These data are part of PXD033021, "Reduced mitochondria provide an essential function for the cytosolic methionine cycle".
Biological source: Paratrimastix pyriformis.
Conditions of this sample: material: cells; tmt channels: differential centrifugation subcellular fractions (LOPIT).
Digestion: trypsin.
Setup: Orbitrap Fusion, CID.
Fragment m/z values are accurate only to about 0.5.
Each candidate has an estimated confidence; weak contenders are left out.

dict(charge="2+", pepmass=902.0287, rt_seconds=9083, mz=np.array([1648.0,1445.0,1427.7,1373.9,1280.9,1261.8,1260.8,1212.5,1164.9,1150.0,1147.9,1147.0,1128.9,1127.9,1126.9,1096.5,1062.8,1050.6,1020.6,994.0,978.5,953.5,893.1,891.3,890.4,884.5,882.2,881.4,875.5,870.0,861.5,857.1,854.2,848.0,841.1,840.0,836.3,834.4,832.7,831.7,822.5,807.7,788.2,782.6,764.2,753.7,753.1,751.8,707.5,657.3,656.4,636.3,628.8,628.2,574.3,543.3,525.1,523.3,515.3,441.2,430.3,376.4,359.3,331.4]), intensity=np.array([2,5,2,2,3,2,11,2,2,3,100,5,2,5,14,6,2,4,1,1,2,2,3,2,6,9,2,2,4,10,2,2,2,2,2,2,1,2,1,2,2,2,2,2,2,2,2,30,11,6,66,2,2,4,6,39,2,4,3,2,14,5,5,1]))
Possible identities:
#1 (tmt)-EALLPPMDALFK(tmt): 99%
Modifications: a TMT 6/10/11-plex tag on the N-terminus and a TMT 6/10/11-plex tag on K12
Elemental formula: C79[13C]8H141N15[15N]2O21S
Calculated mass: 1802.0418 Da
Precursor mass error: +0.6 ppm
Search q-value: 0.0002
Protein match: Non-specific serine/threonine protein kinase (PAPYR_3145, A0ABQ8UMX0)
Location: 2093-2104
Neutral mass: 1802.043 Da
Interpreted peaks:
376.4,y1+
523.3,y2+
707.5,y4+
822.5,y5+
1050.6,y7+
1147.9,y8+
1260.8,y9+
1445.0,y11+
430.3,b2+
543.3,b3+
656.4,b4+
1096.5,b8+
1280.9,b10+
515.3,a3+
893.1,p-H2O++
657.3,b4+ isotope
1261.8,y9+ isotope